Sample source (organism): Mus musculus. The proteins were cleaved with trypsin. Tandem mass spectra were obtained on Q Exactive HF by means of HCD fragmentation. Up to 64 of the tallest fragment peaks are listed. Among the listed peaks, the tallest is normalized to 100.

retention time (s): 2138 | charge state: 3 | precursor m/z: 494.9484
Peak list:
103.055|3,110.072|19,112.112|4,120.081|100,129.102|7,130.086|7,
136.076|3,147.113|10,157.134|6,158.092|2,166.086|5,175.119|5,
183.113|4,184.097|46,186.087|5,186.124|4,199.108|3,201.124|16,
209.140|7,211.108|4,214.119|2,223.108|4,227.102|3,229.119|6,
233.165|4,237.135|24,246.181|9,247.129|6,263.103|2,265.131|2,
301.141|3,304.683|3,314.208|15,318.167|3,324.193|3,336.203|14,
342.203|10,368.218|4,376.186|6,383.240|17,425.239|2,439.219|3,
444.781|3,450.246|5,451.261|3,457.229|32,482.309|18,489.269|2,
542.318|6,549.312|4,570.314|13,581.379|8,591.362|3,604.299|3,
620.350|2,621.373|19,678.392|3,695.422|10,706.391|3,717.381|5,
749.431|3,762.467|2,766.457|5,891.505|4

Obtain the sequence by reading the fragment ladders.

Precursor (3+) at m/z 494.9484: neutral mass 1481.823 Da.

Start at 19.018 (water plus a proton) and follow the y series from the C-terminus:
y1 147.113: +128.095 = K
y2 246.181: +99.068 = V
y3 383.240: +137.059 = H
y4 482.309: +99.069 = V
y5 581.379: +99.070 = V
y6 695.422: +114.043 = N
y7 766.457: +71.035 = A
Whole peptide (MH+) minus the last y ion: 716.37 = a gap, not read here

Start at 1.007 (a proton) and follow the b series from the N-terminus:
b? 342.203: +341.196 = a gap, not read here
b? 457.229: +115.026 = D
b? 570.314: +113.085 = L/I
b? 717.381: +147.067 = F

Partial sequence: [341.196 Da]DLFANVVHVK. I and L are not distinguished.

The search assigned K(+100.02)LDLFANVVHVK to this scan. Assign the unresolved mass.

The gap of 341.196 is K(+100.02)L, calculated 341.195.
Whole peptide: calculated 1481.824 Da, measured 1481.823.

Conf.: 0.99
Peaks accounted for: 120.081 = F immonium, 457.229 = b3, 237.135 = internal VH, 110.072 = H immonium, 482.309 = y4, 383.240 = y3, 201.124 = a1, 314.208 = a2, 336.203 = internal VVH, 570.314 = b4, 695.422 = y6, 147.113 = y1, 342.203 = b2, 246.181 = y2, 581.379 = y5, 129.102 = y1-H2O, 130.086 = y1-NH3, 209.140 = internal VH-CO, 376.186 = internal DLF, 229.119 = b3++, 542.318 = a4, 766.457 = y7, 450.246 = internal NVVH, 717.381 = b5, 186.087 = internal AN, 186.124 = internal NV-CO, 678.392 = y6-NH3, 439.219 = b3-H2O, 749.431 = y7-NH3, 324.193 = b2-H2O, 489.269 = p-NH3+++, 214.119 = internal NV, 158.092 = internal AN-CO